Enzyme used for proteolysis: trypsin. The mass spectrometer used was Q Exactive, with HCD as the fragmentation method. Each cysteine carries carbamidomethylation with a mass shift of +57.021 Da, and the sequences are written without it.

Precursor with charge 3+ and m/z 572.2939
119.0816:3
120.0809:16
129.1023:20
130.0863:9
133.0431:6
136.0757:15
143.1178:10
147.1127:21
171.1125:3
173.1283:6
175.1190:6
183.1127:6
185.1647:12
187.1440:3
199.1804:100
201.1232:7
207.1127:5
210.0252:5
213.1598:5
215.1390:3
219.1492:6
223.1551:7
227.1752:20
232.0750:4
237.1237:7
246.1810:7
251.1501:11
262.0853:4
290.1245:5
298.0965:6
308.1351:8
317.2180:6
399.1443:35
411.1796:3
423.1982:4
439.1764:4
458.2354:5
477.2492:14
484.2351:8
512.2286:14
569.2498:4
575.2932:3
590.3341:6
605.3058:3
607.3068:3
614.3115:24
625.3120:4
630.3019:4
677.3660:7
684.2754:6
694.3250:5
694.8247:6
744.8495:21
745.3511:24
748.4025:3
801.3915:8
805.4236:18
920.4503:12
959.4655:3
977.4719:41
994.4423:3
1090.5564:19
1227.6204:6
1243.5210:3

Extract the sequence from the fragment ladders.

Neutral mass 1713.860 Da (precursor m/z 572.2939, 3+).

y series, C-terminal end first, starting from the mass of water plus a proton (19.018):
y1 147.1127: +128.0949 = K
y2 246.1810: +99.0683 = V
y3 317.2180: +71.0370 = A
y4 477.2492: +160.0312 = C(+57.02)
y5 590.3341: +113.0849 = L/I
y6 677.3660: +87.0319 = S
y7 748.4025: +71.0365 = A
y8 805.4236: +57.0211 = G
y9 920.4503: +115.0267 = tentatively D
y10 977.4719: +57.0216 = G
y11 1090.5564: +113.0845 = L/I
y12 1227.6204: +137.0640 = H
Intact peptide (MH+) less the final y ion: 487.25 = a gap of unknown composition

The b ions, taken from the N-terminus, build up from a proton (1.007):
b2 227.1752: +226.1679 = tentatively L/I + L/I
b 625.3120: +398.1368 = a gap of unknown composition

b 227.1752 plus y 1227.6204 differs from the neutral mass plus two protons by 261.08 = a gap, perhaps C(+57.02) + T, or M(+15.99) + N

Combined: [gap 226.1679][gap 261.08]HLG[gap 115.0267]GASLCAVK. These steps give only the mass of each gap. I and L are not distinguished.

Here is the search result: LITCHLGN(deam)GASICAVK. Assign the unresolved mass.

Gap 226.1679 -> LI (226.168)
Gap 261.08 -> TC(cam) (261.078)
Gap 115.0267 -> N(deam) (115.027)
Whole peptide: calculated 1713.854 Da, measured 1713.860.

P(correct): 0.99
Annotation: y1 +K (147.1127), y2 +V (246.1810), y3 +A (317.2180), y4 +C (477.2492), y5 +I (590.3341), y6 +S (677.3660), y7 +A (748.4025), y8 +G (805.4236), y9 +N(deam) (920.4503), y10 +G (977.4719), y11 +L (1090.5564), y12 +H (1227.6204), y12 2+ (614.3115), y13 2+ +C (694.3250), y14 2+ +T (744.8495), y15 2+ +I (801.3915), b2 +LI (227.1752), b5 +TCH (625.3120), b9 2+ (484.2351), y1-H2O (129.1023), y1-NH3 (130.0863), y10-H2O (959.4655), y12-H2O 2+ (605.3058), b5-H2O (607.3068), a2 (199.1804), int. LG-CO (143.1178), int. LG (171.1125), int. SI-CO (173.1283), int. SI-H2O (183.1127), int. IT-CO (187.1440), int. SI (201.1232), int. IT (215.1390), int. HL-CO (223.1551), int. CA (232.0750), int. HL (251.1501), int. TC (262.0853), int. CH (298.0965), int. TCH (399.1443), int. CHL (411.1796), int. HLGN(deam) (423.1982), int. ITCH (512.2286), imm C(cam) (133.0431), y13 2+ M+1 (694.8247), y14 2+ M+1 (745.3511)